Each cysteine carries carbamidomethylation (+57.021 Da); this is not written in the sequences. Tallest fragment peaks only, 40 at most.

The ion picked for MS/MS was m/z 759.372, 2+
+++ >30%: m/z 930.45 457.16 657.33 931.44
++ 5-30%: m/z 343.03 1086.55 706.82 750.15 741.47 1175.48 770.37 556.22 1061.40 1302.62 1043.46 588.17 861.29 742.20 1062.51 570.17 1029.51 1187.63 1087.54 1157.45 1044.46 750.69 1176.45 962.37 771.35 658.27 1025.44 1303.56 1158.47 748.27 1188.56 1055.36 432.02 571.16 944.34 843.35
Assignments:
- 343.03: y3
- 457.16: y4
- 556.22: y5
- 657.33: y6
- 770.37: y7
- 930.45: y8
- 1029.51: y9
- 1086.55: y10
- 1187.63: y11
- 1302.62: y12
- 432.02: b4
- 588.17: b6
- 748.27: b7
- 861.29: b8
- 962.37: b9
- 1061.40: b10
- 1175.48: b11
- 570.17: b6-H2O
- 843.35: b8-H2O
- 944.34: b9-H2O
- 1043.46: b10-H2O
- 1157.45: b11-H2O
- 750.15: p-H2O(2+)
- 658.27: y6 iso1
- 771.35: y7 iso1
- 931.44: y8 iso1
- 1044.46: b10-H2O iso1
- 1062.51: b10 iso1
- 1087.54: y10 iso1
- 1176.45: b11 iso1
- 1188.56: y11 iso1
- 1303.56: y12 iso1
Proposed peptide: SQDTGVCLTVNPAR
Confidence: 0.99
Modifications: only the fixed ones
Matched intensity: 85%
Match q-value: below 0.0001
Observed mass: 1516.729 Da
Residues the ladder does not order: S1-Q2, P12-R14

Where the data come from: The origin of the sample is Rhizobium cf. leguminosarum. The sample: material: whole cell lysate; treatment: sulfoquinovose. Protein digestion was performed with trypsin. Acquired on LTQ Orbitrap Elite with CID. MS2 resolution: low (0.5 m/z tolerance).